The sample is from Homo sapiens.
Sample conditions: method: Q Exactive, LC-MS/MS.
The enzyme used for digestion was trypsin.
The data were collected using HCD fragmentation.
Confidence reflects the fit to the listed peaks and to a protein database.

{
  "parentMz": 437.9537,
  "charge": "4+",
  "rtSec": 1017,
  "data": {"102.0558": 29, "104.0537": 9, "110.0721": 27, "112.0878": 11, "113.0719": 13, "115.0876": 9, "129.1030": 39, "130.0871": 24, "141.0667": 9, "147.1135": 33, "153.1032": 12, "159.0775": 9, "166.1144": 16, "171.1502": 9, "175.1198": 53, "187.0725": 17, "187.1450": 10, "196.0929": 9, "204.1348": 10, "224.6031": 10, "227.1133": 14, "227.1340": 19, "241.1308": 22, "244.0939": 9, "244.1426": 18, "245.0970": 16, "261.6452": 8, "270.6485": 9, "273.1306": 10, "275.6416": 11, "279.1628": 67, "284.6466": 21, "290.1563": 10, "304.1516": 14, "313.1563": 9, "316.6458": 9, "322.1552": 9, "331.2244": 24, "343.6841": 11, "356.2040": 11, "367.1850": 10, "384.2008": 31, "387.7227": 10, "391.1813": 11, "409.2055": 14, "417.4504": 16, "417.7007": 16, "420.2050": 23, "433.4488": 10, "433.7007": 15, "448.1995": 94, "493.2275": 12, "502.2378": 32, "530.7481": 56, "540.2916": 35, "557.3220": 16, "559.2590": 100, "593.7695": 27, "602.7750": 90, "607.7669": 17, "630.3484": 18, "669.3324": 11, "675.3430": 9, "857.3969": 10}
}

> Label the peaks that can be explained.
imm E 102.0558, imm M 104.0537, imm R-NH3 112.0878, int GE-CO 159.0775, y2²⁺ 166.1144, y1 175.1198, int GE 187.0725, b3²⁺ 196.0929, b4²⁺ 224.6031, b2-NH3 227.1133, int GGE 244.0939, b2 244.1426, y4-NH3²⁺ 270.6485, b5²⁺ 273.1306, y4²⁺ 279.1628, b6²⁺ 316.6458, y2 331.2244, y5²⁺ 343.6841, b4-CH4SO 384.2008, b3 391.1813, y6²⁺ 409.2055, a4 420.2050, parent-H2O⁴⁺ 433.4488, parent-NH3⁴⁺ 433.7007, b4 448.1995, y8-H2O²⁺ 493.2275, y8²⁺ 502.2378, y9²⁺ 530.7481, y4-NH3 540.2916, y4 557.3220, y10²⁺ 559.2590, y11-H2O²⁺ 593.7695, y11²⁺ 602.7750, y5-NH3 669.3324, y7-NH3 857.3969

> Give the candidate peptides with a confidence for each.
SRM(+15.99)GPSGGEGMEPERR
Probability correct: 99%

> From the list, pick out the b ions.
b2, b3, b4, b5 and b6.

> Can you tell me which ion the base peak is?
The peak at m/z 559.2590 is y10²⁺: the last 10 residues (GGEGMEPERR), charge 2+.

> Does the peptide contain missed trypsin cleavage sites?
2 altogether: after R2 and R15.

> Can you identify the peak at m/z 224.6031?
The ion b4²⁺ accounts for m/z 224.6031: the first 4 residues (SRMG), charge 2+.